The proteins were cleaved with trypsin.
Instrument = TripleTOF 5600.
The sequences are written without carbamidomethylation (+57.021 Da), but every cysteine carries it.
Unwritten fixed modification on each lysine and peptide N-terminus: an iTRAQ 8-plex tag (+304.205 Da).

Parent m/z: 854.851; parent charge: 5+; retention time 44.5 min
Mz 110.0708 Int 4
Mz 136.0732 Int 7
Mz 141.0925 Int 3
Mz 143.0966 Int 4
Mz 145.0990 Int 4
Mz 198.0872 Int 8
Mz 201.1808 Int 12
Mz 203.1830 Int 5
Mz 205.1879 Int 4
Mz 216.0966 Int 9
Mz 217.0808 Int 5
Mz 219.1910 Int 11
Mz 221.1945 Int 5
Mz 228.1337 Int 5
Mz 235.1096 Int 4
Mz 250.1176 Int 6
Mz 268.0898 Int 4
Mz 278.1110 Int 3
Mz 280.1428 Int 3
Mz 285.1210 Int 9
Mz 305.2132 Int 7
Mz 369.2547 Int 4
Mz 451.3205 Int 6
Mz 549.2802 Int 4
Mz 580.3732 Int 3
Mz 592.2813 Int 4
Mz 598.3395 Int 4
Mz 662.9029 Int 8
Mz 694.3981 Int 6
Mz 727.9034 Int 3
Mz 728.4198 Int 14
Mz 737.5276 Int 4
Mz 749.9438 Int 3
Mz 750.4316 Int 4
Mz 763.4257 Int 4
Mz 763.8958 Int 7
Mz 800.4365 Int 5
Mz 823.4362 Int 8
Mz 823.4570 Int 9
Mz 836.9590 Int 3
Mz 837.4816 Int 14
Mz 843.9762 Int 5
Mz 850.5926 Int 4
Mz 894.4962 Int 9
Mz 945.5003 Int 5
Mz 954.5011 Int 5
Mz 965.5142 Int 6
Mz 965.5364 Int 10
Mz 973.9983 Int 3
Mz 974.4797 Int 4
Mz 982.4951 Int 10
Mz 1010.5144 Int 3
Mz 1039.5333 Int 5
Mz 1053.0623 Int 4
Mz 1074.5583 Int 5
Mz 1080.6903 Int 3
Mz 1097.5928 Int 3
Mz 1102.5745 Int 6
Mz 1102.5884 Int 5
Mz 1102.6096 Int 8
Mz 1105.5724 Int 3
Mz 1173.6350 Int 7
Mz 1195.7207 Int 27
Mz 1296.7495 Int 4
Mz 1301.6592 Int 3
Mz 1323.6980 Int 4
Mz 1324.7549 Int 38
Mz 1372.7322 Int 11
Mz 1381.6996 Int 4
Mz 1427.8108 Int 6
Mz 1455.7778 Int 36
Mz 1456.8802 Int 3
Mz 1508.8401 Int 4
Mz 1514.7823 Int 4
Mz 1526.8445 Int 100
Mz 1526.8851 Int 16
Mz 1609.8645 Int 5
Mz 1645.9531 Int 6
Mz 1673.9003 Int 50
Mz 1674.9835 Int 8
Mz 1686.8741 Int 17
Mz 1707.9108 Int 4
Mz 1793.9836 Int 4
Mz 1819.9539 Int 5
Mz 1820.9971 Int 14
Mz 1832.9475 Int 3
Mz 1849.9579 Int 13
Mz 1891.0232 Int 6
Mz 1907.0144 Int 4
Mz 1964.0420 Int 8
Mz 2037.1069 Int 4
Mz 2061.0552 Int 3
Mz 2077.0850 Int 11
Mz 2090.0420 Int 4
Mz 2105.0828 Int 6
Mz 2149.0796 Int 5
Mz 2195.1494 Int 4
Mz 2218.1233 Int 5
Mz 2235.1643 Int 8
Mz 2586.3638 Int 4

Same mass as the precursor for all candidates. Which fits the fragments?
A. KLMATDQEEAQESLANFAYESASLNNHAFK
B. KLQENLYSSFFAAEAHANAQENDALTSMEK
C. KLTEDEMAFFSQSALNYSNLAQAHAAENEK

(C)
The counts of b and y ions that match are 6 for A, 5 for B and 27 for C.

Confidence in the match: very high
Peaks accounted for: imm(H) at 110.0708, imm(Y) at 136.0732, int SQ-H2O at 198.0872, int SQ at 216.0966, int LN at 228.1337, int FS at 235.1096, int AHA at 280.1428, whole tag at 305.2132, b1++ at 369.2547, y1 at 451.3205, y3 at 694.3981, b1 at 737.5276, y12++ at 800.4365, y4 at 823.4362, b2 at 850.5926, y5 at 894.4962, b11-H2O++ at 945.5003, b11++ at 954.5011, y6 at 965.5142, y15-NH3++ at 973.9983, y15++ at 982.4951, b13-H2O++ at 1053.0623, y17++ at 1074.5583, b4 at 1080.6903, y7 at 1102.5745, y8 at 1173.6350, b5 at 1195.7207, y9 at 1301.6592, b6 at 1324.7549, y10 at 1372.7322, a7 at 1427.8108, b7 at 1455.7778, b8-H2O at 1508.8401, b8 at 1526.8445, b9 at 1673.9003, y13 at 1686.8741, b10 at 1820.9971, y14 at 1849.9579, y16 at 2077.0850, b13-H2O at 2105.0828, y18-NH3 at 2218.1233, y18 at 2235.1643